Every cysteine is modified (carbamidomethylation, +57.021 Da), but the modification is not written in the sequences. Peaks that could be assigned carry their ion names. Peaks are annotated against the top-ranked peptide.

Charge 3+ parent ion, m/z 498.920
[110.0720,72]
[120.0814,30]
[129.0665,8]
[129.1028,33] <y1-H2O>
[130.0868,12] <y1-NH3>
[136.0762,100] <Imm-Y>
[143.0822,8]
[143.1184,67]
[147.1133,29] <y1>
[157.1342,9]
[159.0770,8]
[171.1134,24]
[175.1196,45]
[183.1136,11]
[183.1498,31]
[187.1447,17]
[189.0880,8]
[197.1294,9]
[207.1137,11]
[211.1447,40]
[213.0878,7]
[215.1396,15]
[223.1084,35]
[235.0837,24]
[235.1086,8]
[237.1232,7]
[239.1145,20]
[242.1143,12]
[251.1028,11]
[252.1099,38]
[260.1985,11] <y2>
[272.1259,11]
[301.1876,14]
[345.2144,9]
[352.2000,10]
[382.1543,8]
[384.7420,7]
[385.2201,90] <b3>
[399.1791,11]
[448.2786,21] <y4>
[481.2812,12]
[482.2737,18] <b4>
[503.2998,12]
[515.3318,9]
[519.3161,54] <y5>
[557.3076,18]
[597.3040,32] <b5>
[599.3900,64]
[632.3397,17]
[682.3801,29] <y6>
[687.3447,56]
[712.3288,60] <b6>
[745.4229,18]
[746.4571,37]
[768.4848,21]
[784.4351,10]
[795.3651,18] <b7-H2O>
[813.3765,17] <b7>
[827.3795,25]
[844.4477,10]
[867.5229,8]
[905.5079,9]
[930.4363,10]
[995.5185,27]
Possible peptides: {"RLDPDDTYASTLK": "99%"}
Calculated mass: 1493.7362 Da
Bonds covered: 9 of 12
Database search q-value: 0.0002
From protein: Glucose-6-phosphate dehydrogenase subunit (SRIMR7_31465, A0ABY3Z8Q1)
Protein's organism: Streptomyces rimosus
Precursor neutral mass: 1493.738 Da
Order taken from the database: R1-D3, S10-T11

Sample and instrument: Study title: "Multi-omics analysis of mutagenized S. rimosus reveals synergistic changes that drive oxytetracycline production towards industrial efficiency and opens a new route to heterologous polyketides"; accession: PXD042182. Taxon: Streptomyces rimosus subsp. rimosus. Recorded for this sample: material: cells. Protease used: trypsin. Run on Q Exactive HF. Where isotope peaks gave a fragment's charge, it was converted to its singly charged m/z.